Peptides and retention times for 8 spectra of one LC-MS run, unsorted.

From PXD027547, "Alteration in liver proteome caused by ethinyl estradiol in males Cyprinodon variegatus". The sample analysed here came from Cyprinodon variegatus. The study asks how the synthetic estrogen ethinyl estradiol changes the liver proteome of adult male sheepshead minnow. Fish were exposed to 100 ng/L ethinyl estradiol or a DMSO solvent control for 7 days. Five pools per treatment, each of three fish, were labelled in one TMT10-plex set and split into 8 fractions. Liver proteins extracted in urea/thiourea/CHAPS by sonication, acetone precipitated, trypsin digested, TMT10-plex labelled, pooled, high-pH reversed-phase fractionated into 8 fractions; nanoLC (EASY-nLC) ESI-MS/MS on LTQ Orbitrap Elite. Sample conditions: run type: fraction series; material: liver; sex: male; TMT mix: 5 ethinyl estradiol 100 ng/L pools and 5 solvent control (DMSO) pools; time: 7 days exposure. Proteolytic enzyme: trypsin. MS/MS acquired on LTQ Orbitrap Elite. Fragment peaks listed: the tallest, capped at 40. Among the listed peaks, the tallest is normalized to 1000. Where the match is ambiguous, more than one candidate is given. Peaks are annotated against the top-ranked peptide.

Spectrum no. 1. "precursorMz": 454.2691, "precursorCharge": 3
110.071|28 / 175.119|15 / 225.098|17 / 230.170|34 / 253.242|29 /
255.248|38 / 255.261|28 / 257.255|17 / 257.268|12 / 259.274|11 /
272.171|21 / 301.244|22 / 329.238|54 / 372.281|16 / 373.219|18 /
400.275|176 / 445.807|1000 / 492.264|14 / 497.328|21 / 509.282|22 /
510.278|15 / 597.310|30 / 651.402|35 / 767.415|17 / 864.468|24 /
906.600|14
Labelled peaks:
400.275	b2
329.238	b1
651.402	b5
230.170	intact tag
597.310	y5
110.071	imm H
864.468	y8
301.244	a1
497.328	b3
272.171	y2
373.219	y3
767.415	y7
372.281	a2
175.119	y1
510.278	y4
492.264	y4-H2O
What it could be: {"[TMT6plex]-VAPPGLSHTPR": "near certain"}
Retention time: 61.9 min

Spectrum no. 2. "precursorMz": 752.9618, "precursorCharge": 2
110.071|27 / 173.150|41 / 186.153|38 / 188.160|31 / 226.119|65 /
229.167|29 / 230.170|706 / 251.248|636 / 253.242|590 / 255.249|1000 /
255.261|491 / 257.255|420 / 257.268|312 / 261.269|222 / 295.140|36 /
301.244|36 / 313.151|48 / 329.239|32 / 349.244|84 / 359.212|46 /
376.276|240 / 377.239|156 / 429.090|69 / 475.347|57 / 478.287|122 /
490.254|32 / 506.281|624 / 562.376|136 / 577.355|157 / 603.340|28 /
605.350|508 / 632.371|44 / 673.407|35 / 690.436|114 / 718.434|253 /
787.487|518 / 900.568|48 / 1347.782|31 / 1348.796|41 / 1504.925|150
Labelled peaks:
230.170	intact tag
506.281	b2
787.487	y5
605.350	b3
718.434	b4
376.276	y1
577.355	a3
377.239	b1
562.376	y3
478.287	a2
690.436	y4
349.244	a1
475.347	y2
900.568	y6
313.151	internal PQS
295.140	internal PQS-H2O
673.407	y4-NH3
What it could be: {"[TMT6plex]-FEVIPQSVK[TMT6plex]": "near certain"}
Retention time: 121.1 min

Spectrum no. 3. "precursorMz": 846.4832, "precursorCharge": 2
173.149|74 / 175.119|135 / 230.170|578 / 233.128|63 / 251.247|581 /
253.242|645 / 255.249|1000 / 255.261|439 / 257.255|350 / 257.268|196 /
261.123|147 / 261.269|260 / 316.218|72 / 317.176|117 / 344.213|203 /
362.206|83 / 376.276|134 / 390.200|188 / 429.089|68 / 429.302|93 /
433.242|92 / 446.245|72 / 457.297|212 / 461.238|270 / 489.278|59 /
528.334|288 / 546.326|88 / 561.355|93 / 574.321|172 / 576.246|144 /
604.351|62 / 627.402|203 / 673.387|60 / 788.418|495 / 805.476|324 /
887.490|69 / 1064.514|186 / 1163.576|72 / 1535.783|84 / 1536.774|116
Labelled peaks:
230.170	intact tag
788.418	b5
805.476	y6
461.238	b2
390.200	b1
574.321	b3
376.276	y1
429.302	y2-H2O
561.355	y4
433.242	a2
546.326	a3
362.206	a1
887.490	b6
673.387	b4
What it could be: {"[TMT6plex]-C[Carbamidomethyl]AIVDVPFGGAK[TMT6plex]": "near certain"}
Likely co-fragmented peptide: [TMT6plex]-NLAVPYWEVSQR [z=2] - y1 175.119, b2 457.297, y4 489.278, b3 528.334, b4 627.402, y8 1064.514, y9 1163.576
Retention time: 127.3 min

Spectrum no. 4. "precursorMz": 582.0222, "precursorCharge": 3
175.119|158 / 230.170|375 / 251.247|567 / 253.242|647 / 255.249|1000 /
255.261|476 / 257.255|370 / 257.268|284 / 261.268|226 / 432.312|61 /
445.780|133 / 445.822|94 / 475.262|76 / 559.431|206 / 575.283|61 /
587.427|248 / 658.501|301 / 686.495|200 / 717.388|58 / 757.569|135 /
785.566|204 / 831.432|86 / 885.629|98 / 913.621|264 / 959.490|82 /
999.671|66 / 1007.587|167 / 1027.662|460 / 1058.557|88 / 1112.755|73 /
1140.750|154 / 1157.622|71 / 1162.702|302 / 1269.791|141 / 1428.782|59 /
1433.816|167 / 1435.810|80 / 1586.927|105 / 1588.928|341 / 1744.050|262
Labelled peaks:
1027.662	b5
230.170	intact tag
658.501	a2
913.621	b4
1744.050	p
587.427	b1
559.431	a1
785.566	b3
686.495	b2
175.119	y1
1140.750	b6
1269.791	b7
757.569	a3
885.629	a4
1058.557	y9
831.432	y7
959.490	y8
475.262	y4
1112.755	a6
1157.622	y10
999.671	a5
717.388	y6
What it could be: {"[TMT6plex]-K[TMT6plex]VVQNLEQTAR": "near certain"}
Retention time: 71.9 min

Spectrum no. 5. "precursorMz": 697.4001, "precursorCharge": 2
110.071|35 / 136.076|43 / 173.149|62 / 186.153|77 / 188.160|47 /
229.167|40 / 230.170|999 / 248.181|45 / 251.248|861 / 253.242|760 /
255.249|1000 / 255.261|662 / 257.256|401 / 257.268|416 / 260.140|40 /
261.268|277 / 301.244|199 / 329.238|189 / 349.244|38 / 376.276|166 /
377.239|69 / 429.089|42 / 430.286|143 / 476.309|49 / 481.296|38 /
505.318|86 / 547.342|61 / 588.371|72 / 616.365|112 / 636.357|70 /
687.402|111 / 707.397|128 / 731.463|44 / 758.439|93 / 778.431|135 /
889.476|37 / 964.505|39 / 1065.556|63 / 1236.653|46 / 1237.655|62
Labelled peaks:
230.170	intact tag
301.244	a1
329.238	b1
376.276	y1
430.286	b2
778.431	y5
707.397	y4
616.365	b3
687.402	b4
758.439	b5
505.318	y2
588.371	a3
636.357	y3
1065.556	y7
964.505	y6
889.476	b6
What it could be: {"[TMT6plex]-VTWAAMEK[TMT6plex]": "near certain"}
Retention time: 114.0 min

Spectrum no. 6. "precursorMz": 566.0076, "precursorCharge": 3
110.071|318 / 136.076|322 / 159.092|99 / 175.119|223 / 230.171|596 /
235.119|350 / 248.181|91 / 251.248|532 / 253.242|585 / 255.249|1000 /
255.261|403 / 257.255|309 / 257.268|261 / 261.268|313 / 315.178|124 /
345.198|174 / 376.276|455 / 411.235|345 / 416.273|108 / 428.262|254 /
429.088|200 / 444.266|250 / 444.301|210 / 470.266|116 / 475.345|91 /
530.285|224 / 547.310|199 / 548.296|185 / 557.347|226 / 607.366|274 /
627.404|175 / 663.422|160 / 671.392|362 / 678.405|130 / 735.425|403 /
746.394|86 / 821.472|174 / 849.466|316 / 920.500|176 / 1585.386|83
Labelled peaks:
230.171	intact tag
376.276	y1
735.425	b5
136.076	imm Y
849.466	b6
607.366	b3
444.301	b2
920.500	b7
821.472	a6
663.422	y4
678.405	b4
475.345	y2
What it could be: {"[TMT6plex]-TIYAGNALSTVK[TMT6plex]": "near certain"}
Retention time: 109.7 min

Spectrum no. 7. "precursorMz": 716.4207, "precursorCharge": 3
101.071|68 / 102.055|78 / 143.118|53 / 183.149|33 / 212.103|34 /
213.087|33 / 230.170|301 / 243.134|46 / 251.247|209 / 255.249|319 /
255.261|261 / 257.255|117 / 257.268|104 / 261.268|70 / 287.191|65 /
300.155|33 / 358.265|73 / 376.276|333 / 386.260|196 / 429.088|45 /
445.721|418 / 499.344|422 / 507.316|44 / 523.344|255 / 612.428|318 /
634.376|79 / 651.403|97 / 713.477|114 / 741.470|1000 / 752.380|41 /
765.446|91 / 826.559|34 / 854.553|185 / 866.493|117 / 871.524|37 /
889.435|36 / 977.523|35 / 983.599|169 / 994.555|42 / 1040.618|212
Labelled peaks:
741.470	b5
499.344	b3
376.276	y1
612.428	b4
230.170	intact tag
523.344	y2
386.260	b2
854.553	b6
983.599	b7
713.477	a5
651.403	y3
634.376	y3-NH3
102.055	imm E
358.265	a2
101.071	imm Q
287.191	b1
243.134	internal LE
826.559	a6
What it could be: {"[TMT6plex]-GVLLEIEDLPSTQFK[TMT6plex]": "near certain"}
Retention time: 159.2 min

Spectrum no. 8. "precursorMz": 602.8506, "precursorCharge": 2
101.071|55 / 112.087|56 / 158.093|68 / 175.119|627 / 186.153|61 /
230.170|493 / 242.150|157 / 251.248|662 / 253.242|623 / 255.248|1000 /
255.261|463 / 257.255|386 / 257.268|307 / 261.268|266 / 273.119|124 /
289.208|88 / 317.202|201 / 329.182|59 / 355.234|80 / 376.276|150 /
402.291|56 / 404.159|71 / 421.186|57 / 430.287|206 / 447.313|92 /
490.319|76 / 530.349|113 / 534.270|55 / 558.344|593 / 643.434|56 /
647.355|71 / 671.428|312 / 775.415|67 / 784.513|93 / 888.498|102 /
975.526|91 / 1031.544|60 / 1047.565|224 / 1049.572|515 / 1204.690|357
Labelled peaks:
175.119	y1
558.344	b3
230.170	intact tag
1204.690	p
671.428	b4
430.287	b2
317.202	b1
273.119	y2-NH3
530.349	a3
888.498	y7
784.513	b5
289.208	a1
355.234	internal LQL
404.159	y3-NH3
647.355	y5
158.093	y1-NH3
775.415	y6
421.186	y3
643.434	a4
402.291	a2
112.087	imm R-NH3
534.270	y4
101.071	imm Q
What it could be: {"[TMT6plex]-SLQLLMDR": "near certain"}
Retention time: 119.4 min